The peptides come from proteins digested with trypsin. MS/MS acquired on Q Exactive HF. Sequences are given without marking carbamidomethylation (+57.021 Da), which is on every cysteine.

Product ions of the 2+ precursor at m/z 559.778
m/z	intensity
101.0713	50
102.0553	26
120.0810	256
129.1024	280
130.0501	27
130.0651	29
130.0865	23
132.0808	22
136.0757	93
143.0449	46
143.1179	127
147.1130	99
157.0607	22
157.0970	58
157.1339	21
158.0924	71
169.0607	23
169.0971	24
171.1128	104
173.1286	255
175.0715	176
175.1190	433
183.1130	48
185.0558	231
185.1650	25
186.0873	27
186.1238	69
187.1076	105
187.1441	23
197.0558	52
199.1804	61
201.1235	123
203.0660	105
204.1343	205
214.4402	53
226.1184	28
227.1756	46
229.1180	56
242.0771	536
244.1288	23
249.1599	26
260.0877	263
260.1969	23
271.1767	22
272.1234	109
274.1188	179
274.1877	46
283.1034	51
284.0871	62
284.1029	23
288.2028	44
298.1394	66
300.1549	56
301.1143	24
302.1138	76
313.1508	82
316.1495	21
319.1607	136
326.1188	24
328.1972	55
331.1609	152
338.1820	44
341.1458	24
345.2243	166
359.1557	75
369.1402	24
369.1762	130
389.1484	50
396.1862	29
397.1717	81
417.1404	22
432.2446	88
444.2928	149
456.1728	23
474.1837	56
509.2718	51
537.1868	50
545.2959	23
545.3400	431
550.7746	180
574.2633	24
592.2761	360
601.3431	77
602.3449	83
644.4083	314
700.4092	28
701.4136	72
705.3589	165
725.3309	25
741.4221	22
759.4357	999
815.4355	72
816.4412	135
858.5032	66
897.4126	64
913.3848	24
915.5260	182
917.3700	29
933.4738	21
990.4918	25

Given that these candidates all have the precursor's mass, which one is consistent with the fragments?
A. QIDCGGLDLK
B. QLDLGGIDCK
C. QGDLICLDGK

C (QGDLICLDGK). For the b and y ions, the match counts are 5 for A, 3 for B and 10 for C.

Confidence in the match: 99%
Annotation:
101.07,a1
129.10,y1-H2O
130.09,y1-NH3
147.11,y1
158.09,a2
169.06,b2-NH3
186.09,b2
186.12,y2-H2O
187.11,y2-NH3
204.13,y2
283.10,b3-H2O
284.09,b3-NH3
301.11,b3
319.16,y3
396.19,b4-H2O
397.17,b4-NH3
432.24,y4
509.27,b5-H2O
550.77,precursor-H2O++
574.26,y5-H2O
592.28,y5
705.36,y6
897.41,b8-H2O
933.47,y8
990.49,y9
Likely co-fragmented peptide: DSGVDVTVGLR [z=2] - y1 175.12, b2 203.07, b3 260.09, y2 288.20, y3 345.22, b4 359.16, y4 444.29, b5 474.18, y5 545.34, y6 644.41, y7 759.44, y8 858.50, y9 915.53